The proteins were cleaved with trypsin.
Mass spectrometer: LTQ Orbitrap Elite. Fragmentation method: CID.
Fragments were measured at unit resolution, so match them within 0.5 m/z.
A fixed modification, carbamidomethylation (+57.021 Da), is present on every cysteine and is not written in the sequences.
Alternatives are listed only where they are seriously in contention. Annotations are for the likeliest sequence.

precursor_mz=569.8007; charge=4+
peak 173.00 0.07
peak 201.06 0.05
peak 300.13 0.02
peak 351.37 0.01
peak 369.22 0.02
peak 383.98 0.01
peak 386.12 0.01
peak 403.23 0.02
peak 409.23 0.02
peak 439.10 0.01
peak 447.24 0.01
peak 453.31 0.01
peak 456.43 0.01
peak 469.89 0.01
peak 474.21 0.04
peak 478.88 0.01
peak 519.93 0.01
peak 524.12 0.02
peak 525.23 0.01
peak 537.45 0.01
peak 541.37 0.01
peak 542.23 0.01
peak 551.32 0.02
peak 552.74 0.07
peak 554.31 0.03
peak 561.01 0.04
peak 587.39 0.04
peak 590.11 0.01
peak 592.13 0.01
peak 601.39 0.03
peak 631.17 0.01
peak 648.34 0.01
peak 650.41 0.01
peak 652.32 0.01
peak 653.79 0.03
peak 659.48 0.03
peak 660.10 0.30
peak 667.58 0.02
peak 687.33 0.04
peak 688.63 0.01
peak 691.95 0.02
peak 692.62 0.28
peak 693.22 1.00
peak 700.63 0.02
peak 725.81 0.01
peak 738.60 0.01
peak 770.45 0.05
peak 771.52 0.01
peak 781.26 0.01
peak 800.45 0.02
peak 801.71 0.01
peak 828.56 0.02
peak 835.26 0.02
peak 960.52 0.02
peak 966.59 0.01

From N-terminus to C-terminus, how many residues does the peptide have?
19 residues in total.

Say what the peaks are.
409.23 = y3 +PHR; 552.74 = y9^2; 660.10 = y16^3; 201.06 = b2 +TV; 173.00 = a2

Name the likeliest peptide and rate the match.
TVVPIHYNTFPLIEQDPHR, almost certain

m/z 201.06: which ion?
You are looking at b2 at m/z 201.06, which corresponds to the first 2 residues (TV), charge 1+.

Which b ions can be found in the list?
b2.

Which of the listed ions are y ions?
y3, y9 and y16.